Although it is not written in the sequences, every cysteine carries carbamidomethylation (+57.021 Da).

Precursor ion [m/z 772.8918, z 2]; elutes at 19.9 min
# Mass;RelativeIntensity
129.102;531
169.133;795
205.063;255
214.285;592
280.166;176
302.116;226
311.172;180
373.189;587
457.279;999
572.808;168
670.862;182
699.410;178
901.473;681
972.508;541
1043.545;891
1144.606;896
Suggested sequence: M(+15.99)GPVTAASDNKPNVK
How sure: 99%
Elemental formula: C64H109N19O23S | Calculated monoisotopic mass: 1543.7664 Da | Intensity explained: 73% | Bond coverage: 8 of 14 | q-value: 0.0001 | Protein: Uncharacterized protein (DPMN_097179, A0A9D4LA33) | Protein positions: 168-182 | Protein's organism: Dreissena polymorpha | Residues whose order the peaks leave open: M1-G2, S8-D9, N10-K11, P12-K15
Annotation: y1-H2O at 129.102, b2 at 205.063, b3 at 302.116, int PNV at 311.172, y4 at 457.279, y11^2+ at 572.808, y13^2+ at 670.862, y6 at 699.410, y8 at 901.473, y9 at 972.508, y10 at 1043.545, y11 at 1144.606

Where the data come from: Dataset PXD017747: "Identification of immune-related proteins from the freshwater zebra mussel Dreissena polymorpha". Sample from Dreissena polymorpha. Cleaved with trypsin. Which instrument? Q Exactive HF.